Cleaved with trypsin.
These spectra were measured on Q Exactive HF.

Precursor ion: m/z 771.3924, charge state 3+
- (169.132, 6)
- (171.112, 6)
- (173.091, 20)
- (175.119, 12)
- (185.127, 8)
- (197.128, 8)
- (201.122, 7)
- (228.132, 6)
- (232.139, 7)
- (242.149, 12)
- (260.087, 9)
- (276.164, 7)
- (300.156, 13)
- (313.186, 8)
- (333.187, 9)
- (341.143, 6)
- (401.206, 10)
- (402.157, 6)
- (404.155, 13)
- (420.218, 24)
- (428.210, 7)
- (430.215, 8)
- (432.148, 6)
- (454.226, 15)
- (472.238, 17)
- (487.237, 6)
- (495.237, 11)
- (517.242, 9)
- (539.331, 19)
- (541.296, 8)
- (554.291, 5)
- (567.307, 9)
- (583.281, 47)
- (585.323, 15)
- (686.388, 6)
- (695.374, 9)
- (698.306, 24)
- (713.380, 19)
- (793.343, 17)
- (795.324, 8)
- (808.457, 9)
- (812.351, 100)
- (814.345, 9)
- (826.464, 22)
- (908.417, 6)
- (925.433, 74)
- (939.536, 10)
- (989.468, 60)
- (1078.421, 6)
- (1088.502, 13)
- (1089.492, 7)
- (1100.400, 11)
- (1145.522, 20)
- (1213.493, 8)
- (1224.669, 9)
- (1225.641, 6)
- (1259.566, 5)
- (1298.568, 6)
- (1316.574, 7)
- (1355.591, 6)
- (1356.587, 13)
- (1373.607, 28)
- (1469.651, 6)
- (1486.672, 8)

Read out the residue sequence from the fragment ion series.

With m/z 771.3924 and charge 3+, the precursor has a neutral mass of 2311.155 Da.

The y series goes from the C-terminus, and its starting value is water plus a proton (19.018):
y1 175.119: +156.101 = R
y2 232.139: +57.020 = G
y3 333.187: +101.048 = T
y4 420.218: +87.031 = S
y5 583.281: +163.063 = Y
y6 698.306: +115.025 = D
y7 812.351: +114.045 = N
y8 925.433: +113.082 = L/I
y9 1088.502: +163.069 = Y
y10 1145.522: +57.020 = G
y11 1259.566: +114.044 = N
y12 1316.574: +57.008 = G
y13 1373.607: +57.033 = G
y14 1486.672: +113.065 = L/I
Last y -> MH+ (whole peptide): 825.49 = a gap (residues unknown)

b ions in order from the N-terminus, measured from a proton (1.007):
b2 173.091: +172.084 = a gap consistent with A + T
b4 401.206: +228.115 = a gap consistent with D + L/I, or E + V
b5 472.238: +71.032 = A
b6 585.323: +113.085 = L/I
b7 713.380: +128.057 = Q
b8 826.464: +113.084 = L/I
b9 939.536: +113.072 = L/I

From these steps alone: [172.084 Da][228.115 Da]ALQLLGGNGYLNDYSTGR. L stands for leucine or isoleucine, which have the same mass.

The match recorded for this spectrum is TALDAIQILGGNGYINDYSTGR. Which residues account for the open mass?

172.084 Da is TA, whose residues add up to 172.085.
228.115 Da is LD, whose residues add up to 228.111.
Its calculated mass is 2311.144 Da, and the precursor gives 2311.155.

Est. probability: 99%
Peak labels: 171.112 (int(LG)), 173.091 (b2), 175.119 (y1), 185.127 (int(AL)), 228.132 (int(IN)), 232.139 (y2), 242.149 (int(IQ)), 300.156 (int(ALD)), 313.186 (int(AIQ)), 333.187 (y3), 341.143 (y6-NH3^2), 401.206 (b4), 420.218 (y4), 428.210 (int(DAIQ)), 454.226 (b5-H2O), 472.238 (b5), 567.307 (b6-H2O), 583.281 (y5), 585.323 (b6), 695.374 (b7-H2O), 698.306 (y6), 713.380 (b7), 795.324 (y7-NH3), 808.457 (b8-H2O), 812.351 (y7), 826.464 (b8), 908.417 (y8-NH3), 925.433 (y8), 939.536 (b9), 1088.502 (y9), 1145.522 (y10), 1224.669 (b13), 1259.566 (y11), 1298.568 (y12-H2O), 1316.574 (y12), 1355.591 (y13-H2O), 1356.587 (y13-NH3), 1373.607 (y13), 1469.651 (y14-NH3), 1486.672 (y14)